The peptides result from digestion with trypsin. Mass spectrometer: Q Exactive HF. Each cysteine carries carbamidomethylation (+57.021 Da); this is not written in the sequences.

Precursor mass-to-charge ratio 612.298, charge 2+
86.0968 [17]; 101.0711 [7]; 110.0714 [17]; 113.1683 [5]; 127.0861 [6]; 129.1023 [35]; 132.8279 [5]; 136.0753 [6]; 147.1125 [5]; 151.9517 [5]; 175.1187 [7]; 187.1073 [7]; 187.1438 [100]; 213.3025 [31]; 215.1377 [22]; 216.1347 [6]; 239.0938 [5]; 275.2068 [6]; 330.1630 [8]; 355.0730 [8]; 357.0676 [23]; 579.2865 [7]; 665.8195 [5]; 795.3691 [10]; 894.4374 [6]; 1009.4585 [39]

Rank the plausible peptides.
TIDVTDCGSKK (very high)

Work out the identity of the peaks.
86.10 → immonium L/I
129.10 → y1-H2O
147.11 → y1
187.14 → a2
215.14 → b2
216.13 → internal SK
275.21 → y2
330.16 → b3
579.29 → y5
795.37 → y7
894.44 → y8
1009.46 → y9

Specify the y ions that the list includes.
y1, y2, y5, y7, y8 and y9.